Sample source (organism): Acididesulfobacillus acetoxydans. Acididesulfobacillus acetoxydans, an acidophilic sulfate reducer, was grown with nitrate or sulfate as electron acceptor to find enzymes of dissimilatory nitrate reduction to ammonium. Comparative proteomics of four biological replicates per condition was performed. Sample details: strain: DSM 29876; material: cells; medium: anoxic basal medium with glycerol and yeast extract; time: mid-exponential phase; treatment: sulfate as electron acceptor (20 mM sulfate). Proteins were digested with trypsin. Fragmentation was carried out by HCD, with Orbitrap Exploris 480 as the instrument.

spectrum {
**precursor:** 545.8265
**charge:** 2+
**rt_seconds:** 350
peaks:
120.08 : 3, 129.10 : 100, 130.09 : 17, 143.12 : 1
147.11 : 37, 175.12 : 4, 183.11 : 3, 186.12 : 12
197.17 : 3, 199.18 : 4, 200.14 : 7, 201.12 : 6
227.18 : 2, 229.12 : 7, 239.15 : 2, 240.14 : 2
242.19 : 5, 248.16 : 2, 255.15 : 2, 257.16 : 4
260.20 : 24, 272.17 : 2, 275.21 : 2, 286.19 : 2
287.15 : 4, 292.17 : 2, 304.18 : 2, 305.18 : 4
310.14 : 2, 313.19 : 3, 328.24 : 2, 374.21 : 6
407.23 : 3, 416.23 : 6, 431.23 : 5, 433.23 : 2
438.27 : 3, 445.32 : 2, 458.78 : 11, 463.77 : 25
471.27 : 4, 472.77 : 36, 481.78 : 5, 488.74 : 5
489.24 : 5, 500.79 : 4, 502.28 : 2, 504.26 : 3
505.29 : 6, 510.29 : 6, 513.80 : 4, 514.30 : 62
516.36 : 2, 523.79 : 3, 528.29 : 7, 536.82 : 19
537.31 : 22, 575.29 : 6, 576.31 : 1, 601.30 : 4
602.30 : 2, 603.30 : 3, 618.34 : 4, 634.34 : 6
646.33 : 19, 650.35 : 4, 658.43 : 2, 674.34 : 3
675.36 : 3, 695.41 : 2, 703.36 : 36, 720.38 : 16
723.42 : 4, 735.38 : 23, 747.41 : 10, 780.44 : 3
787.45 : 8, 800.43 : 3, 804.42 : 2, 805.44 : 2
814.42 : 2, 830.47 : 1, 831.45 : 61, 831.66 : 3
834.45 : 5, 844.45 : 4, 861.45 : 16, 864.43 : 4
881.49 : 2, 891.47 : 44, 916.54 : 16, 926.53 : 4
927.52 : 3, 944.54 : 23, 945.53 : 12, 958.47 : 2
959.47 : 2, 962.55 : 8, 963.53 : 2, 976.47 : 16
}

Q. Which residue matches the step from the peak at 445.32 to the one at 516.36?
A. Spacing 71.04 -> alanine (A), residue mass 71.04.

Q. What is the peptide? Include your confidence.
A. FREAAAGKLK
Est. probability: 99%

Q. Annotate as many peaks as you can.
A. 147.11 y1, 260.20 y2, 445.32 y4, 516.36 y5, 658.43 y7, 304.18 b2, 433.23 b3, 504.26 b4, 575.29 b5, 646.33 b6, 703.36 b7, 831.45 b8, 416.23 b8++, 944.54 b9, 472.77 b9++, 129.10 y1-H2O, 130.09 y1-NH3, 242.19 y2-H2O, 287.15 b2-NH3, 814.42 b8-NH3, 407.23 b8-H2O++, 926.53 b9-H2O, 463.77 b9-H2O++, 618.34 a6, 675.36 a7, 916.54 a9, 536.82 parent-H2O++, 537.31 parent-NH3++, 186.12 int(GK), 120.08 imm F
Likely also present: AKGVTYAQPR [z=2] - 175.12 y1, 200.14 b2, 257.16 b3, 272.17 y2, 471.27 y4, 634.34 y5, 735.38 y6, 834.45 y7, 891.47 y8